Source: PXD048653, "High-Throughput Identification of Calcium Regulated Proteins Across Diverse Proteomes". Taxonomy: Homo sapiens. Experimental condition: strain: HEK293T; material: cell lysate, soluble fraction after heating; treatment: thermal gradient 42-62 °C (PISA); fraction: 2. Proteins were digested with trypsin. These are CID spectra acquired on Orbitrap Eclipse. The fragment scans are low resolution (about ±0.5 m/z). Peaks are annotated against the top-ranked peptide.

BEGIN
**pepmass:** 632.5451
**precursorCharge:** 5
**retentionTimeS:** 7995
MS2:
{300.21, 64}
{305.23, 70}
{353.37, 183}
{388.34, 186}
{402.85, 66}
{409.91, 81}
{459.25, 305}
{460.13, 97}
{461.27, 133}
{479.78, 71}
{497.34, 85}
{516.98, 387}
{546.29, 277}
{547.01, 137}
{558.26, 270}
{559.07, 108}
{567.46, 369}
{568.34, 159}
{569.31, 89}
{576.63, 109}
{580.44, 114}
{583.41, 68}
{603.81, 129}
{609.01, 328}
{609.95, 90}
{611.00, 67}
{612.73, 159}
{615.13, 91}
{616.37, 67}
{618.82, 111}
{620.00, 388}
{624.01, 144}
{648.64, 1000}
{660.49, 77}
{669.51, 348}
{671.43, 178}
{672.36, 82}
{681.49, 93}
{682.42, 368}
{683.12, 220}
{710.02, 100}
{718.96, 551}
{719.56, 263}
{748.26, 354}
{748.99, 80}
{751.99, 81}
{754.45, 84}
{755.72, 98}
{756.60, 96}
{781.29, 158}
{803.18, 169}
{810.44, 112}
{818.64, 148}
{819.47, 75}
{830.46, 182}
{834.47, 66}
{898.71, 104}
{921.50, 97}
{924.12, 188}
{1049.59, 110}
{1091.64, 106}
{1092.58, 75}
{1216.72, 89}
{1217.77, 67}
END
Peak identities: y3 +HFR 459.25, y4 +V 558.26, y5 +L 671.43, y10 1216.72, y10 2+ 609.01, y12 2+ +FK[TMTpro] 898.71, b1 +[TMTpro]-R 461.27, b3 2+ +ED 353.37, b7 2+ 567.46, b9 2+ +MV 682.42, b11 3+ +FK[TMTpro] 648.64, b16 3+ 830.46, y2-NH3 305.23, b4 2+ or y6 2+ 409.91, b6 2+ or y8 2+ 516.98, y15 3+ or b13 3+ 710.02, y16 3+ or b14 3+ 748.26, y17 3+ or b15 3+ 781.29, b4 or y6 818.64, y3 13C 460.13, y4 13C 559.07, y5 13C 672.36, y10 13C 1217.77
Best candidate: [TMTpro]-REDIVDTMVFK[TMTpro]PSDVM[Oxidation]LVHFR
Match confidence: 98%
Theoretical neutral mass: 3157.6913 Da | Mass error: -0.7 ppm | Intensity explained: 48% | Bond coverage: 8 of 20 | Protein: Ataxin-2-like protein (ATXN2L, Q8WWM7) | Protein's organism: Homo sapiens | Neutral mass: 3157.689 Da